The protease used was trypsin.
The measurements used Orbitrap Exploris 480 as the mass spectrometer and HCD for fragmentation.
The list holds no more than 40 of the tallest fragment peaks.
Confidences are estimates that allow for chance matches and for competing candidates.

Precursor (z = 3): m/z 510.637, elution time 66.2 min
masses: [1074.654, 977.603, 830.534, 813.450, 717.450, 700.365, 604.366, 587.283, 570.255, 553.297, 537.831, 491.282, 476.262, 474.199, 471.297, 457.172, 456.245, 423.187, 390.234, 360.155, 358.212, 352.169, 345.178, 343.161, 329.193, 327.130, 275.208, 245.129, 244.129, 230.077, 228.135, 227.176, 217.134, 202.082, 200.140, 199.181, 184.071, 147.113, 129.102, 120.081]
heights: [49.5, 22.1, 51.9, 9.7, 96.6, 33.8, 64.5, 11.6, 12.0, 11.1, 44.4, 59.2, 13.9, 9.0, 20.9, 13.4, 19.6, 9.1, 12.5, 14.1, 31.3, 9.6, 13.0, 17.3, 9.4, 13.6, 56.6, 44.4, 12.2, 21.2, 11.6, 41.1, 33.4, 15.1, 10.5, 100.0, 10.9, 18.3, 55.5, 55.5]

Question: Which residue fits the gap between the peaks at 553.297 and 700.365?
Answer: Taking the difference yields 147.068, in agreement with phenylalanine (F), residue mass 147.068.

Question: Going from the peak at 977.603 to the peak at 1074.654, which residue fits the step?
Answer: A difference of 97.051 is observed; it matches proline (P), residue mass 97.053.

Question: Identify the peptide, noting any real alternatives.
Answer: ILNDPFILITDKK
Certainty: near certain
Not ruled out: -

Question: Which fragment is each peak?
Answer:
- y1, 147.113
- y2, 275.208
- y3, 390.234
- y4, 491.282
- y5, 604.366
- y6, 717.450
- y7, 830.534
- y8, 977.603
- y9, 1074.654
- y9^2, 537.831
- b2, 227.176
- b4, 456.245
- b5, 553.297
- b6, 700.365
- b7, 813.450
- y1-H2O, 129.102
- a2, 199.181
- int. LN-CO, 200.140
- int. ND-CO, 202.082
- int. PF-CO, 217.134
- int. LN, 228.135
- int. ND, 230.077
- int. DK, 244.129
- int. PF, 245.129
- int. NDP, 327.130
- int. LND, 343.161
- int. TDK, 345.178
- int. PFI, 358.212
- int. DPF, 360.155
- int. PFIL, 471.297
- int. NDPF, 474.199
- imm. F, 120.081

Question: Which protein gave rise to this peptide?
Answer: Chaperonin GroEL (groL, A0A857DKG4), residues 212 to 224.

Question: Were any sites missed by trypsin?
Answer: No cut occurred after K12, so the count is 1.

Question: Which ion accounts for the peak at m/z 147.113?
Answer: The signal at m/z 147.113 is annotated y1: the last residue (K), charge 1+.

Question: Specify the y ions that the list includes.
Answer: y1, y2, y3, y4, y5, y6, y7, y8 and y9.